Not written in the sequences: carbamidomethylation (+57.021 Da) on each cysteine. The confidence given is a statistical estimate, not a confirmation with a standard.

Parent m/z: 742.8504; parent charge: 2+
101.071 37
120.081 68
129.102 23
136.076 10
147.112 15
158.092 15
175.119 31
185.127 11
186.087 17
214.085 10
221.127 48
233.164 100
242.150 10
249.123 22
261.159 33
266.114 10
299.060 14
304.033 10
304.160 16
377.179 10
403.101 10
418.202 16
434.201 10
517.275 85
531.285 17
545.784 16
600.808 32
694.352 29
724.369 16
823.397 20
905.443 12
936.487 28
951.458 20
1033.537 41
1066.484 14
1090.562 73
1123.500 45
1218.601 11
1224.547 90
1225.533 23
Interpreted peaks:
233.164 → a2
1224.547 → y10
120.081 → Imm-F
1123.500 → y9
101.071 → Imm-Q
261.159 → b2
175.119 → y1
694.352 → y5
951.458 → y7
823.397 → y6
531.285 → y4
304.160 → y2
418.202 → y3
158.092 → y1-NH3
1066.484 → y8
136.076 → Imm-Y
ID: FITGDQEYINER
ID confidence: highly likely
Competing matches: -
Modified residues: none
Elemental formula: C65H97N17O23
Theoretical neutral mass: 1483.6943 Da
Error: -5.4 ppm
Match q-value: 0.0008
Precursor neutral mass: 1483.686 Da

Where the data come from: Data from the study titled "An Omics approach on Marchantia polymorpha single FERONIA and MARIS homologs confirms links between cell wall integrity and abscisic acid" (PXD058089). Sample source (organism): Marchantia polymorpha. Conditions of this sample: run type: fraction series; material: thallus with rhizoids; pooled conditions: Tak-1, Tak-2, Mpfer-1, Mpmri-1; extract: strong cation exchange fractionation; fraction: SCX fraction 7. For digestion, trypsin was used. The spectra come from Q Exactive Plus, and fragmentation was by HCD.